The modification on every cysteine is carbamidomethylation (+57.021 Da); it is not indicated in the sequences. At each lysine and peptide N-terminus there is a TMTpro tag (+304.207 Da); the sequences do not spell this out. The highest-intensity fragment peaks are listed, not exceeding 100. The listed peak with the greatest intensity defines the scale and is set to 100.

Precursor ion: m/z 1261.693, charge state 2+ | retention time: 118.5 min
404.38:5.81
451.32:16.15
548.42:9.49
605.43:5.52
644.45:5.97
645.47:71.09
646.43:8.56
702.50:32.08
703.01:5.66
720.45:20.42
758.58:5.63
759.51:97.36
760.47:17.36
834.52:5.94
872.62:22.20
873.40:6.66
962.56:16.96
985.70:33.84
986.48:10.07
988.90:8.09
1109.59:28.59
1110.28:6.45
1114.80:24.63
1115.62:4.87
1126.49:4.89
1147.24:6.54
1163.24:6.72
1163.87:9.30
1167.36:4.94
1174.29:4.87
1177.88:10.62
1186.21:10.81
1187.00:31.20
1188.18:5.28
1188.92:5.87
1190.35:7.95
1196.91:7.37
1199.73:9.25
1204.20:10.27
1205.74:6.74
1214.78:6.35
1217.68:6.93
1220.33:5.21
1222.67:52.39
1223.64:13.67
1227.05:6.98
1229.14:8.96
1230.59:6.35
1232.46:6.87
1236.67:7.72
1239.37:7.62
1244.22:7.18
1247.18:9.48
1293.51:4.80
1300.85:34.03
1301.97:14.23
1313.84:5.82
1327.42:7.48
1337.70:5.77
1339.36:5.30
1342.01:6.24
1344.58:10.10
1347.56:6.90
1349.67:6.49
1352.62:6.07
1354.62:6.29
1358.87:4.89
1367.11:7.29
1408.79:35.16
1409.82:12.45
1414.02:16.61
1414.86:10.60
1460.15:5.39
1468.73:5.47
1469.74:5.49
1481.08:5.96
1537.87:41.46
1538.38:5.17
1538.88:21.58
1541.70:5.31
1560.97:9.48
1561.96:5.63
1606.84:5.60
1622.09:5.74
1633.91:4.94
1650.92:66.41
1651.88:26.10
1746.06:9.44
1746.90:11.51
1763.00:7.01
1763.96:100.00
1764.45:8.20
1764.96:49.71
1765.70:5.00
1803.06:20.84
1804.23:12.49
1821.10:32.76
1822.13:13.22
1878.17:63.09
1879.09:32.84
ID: VSNDNQFLWELIGGPPK 99%
Modified residues: only the fixed ones
Formula: C104[13C]14H182N24[15N]4O32
Matched intensity: 69%
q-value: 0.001
Residues whose order the peaks leave open: S2-N3
Fragment assignments: {"y1": 451.32, "y2": 548.42, "y3": 645.47, "y4": 702.50, "y5": 759.51, "y6": 872.62, "y7": 985.70, "y8": 1114.80, "y9": 1300.85, "y10": 1414.02, "y11": 1560.97, "y13": 1803.06, "b1": 404.38, "b3": 605.43, "b4": 720.45, "b5": 834.52, "b6": 962.56, "b7": 1109.59, "b8": 1222.67, "b9": 1408.79, "b10": 1537.87, "b11": 1650.92, "b12": 1763.96, "b13": 1821.10, "b14": 1878.17, "b8-NH3": 1205.74, "b11-NH3": 1633.91, "b12-H2O": 1746.06, "b12-NH3": 1746.90, "y3 iso1": 646.43, "y5 iso1": 760.47, "y8 iso1": 1115.62, "b8 iso1": 1223.64, "y9 iso1": 1301.97, "b9 iso1": 1409.82, "y10 iso1": 1414.86, "y11 iso1": 1561.96, "b11 iso1": 1651.88, "y13 iso1": 1804.23, "b13 iso1": 1822.13, "b14 iso1": 1879.09}

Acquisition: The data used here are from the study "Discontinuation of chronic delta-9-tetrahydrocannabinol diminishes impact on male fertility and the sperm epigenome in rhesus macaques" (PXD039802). The sample analysed here came from Macaca mulatta. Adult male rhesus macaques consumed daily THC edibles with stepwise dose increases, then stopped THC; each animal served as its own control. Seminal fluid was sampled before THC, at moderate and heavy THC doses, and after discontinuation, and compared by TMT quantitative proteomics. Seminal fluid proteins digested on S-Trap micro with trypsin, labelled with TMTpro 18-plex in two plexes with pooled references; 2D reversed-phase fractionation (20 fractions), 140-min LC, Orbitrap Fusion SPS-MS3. Recorded for this sample: run type: fraction series; material: seminal fluid; mixed conditions: pre-THC, moderate THC, heavy THC and post-discontinuation samples plus pooled reference. Cleaved with trypsin. The data come from Orbitrap Fusion. Low-resolution MS/MS; allow 0.5 m/z on fragment masses.